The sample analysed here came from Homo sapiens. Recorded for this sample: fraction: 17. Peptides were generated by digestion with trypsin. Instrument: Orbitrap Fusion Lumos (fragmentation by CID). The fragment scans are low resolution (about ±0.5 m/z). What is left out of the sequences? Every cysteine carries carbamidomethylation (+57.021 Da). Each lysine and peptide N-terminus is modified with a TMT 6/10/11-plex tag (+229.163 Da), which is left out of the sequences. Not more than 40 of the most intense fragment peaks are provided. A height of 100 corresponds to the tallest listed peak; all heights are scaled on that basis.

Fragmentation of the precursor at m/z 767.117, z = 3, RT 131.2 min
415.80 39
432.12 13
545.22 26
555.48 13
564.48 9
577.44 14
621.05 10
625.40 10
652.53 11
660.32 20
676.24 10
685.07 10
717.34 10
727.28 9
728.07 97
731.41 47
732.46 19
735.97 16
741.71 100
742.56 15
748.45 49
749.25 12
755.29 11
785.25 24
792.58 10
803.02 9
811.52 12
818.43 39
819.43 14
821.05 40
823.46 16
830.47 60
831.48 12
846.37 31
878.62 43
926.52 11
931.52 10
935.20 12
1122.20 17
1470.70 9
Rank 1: LLPVINTM[Oxidation]LQLSPEEK 90%
Modified residues: oxidation on M8 | Calculated mass: 2298.3275 Da | Bond coverage: 7 of 15 | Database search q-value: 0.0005 | Order taken from the database: L1-V4, I5-T7, P13-K16
Ions assigned: b8-H2O^2 (555.48); b8^2 (564.48); b9^2 (621.05); b4 (652.53); y9^2 (660.32); b10^2 (685.07); y4 (731.41); y4 iso1 (732.46); b11^2 (741.71); b12^2 (785.25); y5 (818.43); y5 iso1 (819.43); y6 (931.52)